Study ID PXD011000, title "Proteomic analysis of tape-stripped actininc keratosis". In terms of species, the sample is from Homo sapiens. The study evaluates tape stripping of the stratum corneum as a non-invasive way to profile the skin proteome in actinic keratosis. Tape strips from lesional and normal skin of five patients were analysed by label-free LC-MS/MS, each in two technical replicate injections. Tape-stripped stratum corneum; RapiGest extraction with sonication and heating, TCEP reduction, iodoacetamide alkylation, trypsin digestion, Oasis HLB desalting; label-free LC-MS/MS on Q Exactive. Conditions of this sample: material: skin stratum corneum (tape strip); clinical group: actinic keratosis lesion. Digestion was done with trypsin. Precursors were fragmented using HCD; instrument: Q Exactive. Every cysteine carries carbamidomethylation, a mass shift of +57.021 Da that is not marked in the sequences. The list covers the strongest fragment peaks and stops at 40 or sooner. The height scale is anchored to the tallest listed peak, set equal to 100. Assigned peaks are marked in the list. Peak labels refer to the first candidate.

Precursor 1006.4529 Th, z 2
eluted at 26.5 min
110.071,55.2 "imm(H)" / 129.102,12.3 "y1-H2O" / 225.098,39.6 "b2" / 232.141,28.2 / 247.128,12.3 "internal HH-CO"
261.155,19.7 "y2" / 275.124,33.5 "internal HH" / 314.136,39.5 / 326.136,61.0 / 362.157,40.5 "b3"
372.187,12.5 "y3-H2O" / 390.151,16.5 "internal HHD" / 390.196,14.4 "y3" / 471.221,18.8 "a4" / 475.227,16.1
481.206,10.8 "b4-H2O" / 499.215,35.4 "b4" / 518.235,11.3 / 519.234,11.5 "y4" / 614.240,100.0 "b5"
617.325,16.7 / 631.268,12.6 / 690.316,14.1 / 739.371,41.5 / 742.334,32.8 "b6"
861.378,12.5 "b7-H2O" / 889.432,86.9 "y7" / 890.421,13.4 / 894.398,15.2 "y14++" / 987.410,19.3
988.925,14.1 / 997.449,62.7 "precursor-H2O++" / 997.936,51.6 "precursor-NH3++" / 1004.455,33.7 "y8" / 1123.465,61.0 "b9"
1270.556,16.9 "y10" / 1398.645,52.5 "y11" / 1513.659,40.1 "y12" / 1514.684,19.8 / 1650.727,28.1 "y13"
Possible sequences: {"HSHHDKHEDNKQEENK": 0.99}
Error: +1.0 ppm | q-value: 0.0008 | Protein: Filaggrin (FLG, P20930) | Location: 104-119 | Measured neutral mass: 2010.891 Da